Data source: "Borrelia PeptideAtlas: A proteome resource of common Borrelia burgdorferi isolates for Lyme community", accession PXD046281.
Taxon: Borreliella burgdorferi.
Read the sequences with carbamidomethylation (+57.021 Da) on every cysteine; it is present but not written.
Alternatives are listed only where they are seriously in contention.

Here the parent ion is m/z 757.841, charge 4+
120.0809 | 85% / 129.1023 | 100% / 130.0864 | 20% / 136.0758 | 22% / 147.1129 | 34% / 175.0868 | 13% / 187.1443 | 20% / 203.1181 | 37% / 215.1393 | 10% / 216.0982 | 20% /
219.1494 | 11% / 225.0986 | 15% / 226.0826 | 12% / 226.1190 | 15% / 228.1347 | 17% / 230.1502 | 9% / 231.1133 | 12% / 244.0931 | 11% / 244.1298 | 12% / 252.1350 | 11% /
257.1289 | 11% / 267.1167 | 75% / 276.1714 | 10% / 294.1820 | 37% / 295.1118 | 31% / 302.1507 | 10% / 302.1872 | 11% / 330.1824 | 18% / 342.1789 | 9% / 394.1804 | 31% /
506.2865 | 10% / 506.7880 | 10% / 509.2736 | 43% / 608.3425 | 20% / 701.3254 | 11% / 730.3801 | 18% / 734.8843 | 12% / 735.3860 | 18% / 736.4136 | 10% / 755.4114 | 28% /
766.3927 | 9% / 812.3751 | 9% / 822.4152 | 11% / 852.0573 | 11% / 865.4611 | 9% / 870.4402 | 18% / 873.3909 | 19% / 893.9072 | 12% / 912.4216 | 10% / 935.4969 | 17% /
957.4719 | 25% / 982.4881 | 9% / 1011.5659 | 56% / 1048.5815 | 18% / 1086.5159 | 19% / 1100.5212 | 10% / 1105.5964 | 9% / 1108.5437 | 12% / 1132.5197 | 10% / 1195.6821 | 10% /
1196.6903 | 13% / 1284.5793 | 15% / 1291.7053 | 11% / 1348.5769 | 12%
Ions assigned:
Imm-F: 120.0809
y1-H2O: 129.1023
y1-NH3: 130.0864
Imm-Y: 136.0758
y1: 147.1129
int(SQ): 216.0982
int(NE-H2O): 226.0826
int(VQ): 228.1347
b2-CH4SO: 231.1133
int(NE): 244.0931
int(DK): 244.1298
a2: 267.1167
y2-H2O: 276.1714
y2: 294.1820
b2: 295.1118
b3-CH4SO: 330.1824
int(VQN): 342.1789
b3: 394.1804
y4: 509.2736
y5: 608.3425
b6-CH4SO: 701.3254
y6: 755.4114
y13²⁺: 812.3751
y7: 870.4402
y14²⁺: 893.9072
y8: 957.4719
y9: 1086.5159
y18-CH4SO²⁺: 1100.5212
y18²⁺: 1132.5197
y11-CH4SO: 1284.5793
y11: 1348.5769
Proposed peptides:
1. M(ox)FVQNESFDKYFKDM(ox)ESDFVSQFK | confident
PTMs: oxidation on M1 and oxidation on M15; Elemental formula: C137H194N30O44S2; Neutral mass: 3027.335 Da; Order not shown by the fragments: M1-F2, Q4-E6, S7-K10, F12-K13, D14-M15, S21-Q22